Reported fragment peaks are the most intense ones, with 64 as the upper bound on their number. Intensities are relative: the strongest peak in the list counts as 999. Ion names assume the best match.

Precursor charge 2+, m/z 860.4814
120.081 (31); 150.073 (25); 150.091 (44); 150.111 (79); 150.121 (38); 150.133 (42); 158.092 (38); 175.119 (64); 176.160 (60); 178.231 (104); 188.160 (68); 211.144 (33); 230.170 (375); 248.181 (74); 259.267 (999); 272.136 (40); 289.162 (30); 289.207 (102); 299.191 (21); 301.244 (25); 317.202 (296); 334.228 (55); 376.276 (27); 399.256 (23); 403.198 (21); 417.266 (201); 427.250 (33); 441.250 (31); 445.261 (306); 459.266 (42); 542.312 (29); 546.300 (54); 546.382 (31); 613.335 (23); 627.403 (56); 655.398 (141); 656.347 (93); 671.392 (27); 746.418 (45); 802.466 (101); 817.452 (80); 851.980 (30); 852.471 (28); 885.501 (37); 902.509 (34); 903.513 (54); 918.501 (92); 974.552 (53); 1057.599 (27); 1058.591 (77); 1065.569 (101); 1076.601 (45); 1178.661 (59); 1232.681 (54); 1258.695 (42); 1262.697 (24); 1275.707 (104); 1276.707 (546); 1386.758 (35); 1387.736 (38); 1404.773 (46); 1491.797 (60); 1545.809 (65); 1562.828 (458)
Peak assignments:
m/z 230.170: whole tag
m/z 445.261: b2
m/z 317.202: b1
m/z 417.266: a2
m/z 655.398: b4
m/z 1275.707: y13
m/z 289.207: a1
m/z 1065.569: y11
m/z 802.466: b5
m/z 918.501: y10
m/z 817.452: y9
m/z 175.119: y1
m/z 1178.661: y12
m/z 627.403: a4
m/z 903.513: b6
m/z 546.300: y6
m/z 974.552: b7
m/z 746.418: y8
m/z 459.266: y5
m/z 272.136: y3-NH3
m/z 158.092: y1-NH3
m/z 885.501: b6-H2O
m/z 427.250: b2-H2O
m/z 120.081: imm. F
m/z 289.162: y3
m/z 542.312: b3
Match: (tmt)-SQPLFTATVSAVGGR - very high, 99%
Mods: a TMT 6/10/11-plex tag on the N-terminus | Molecular formula: C73[13C]4H127N20[15N]O23 | Calculated monoisotopic mass: 1718.9518 Da | Mass error: -2.1 ppm | Bond coverage: 11 of 14 | Taxon: Bacillus subtilis | Neutral mass: 1718.948 Da | Order not fixed by the main ion series: T8-V9, A11-V12

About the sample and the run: The sample derives from Bacillus subtilis PY79. Protease for the digest: trypsin. These spectra were measured on Orbitrap Fusion.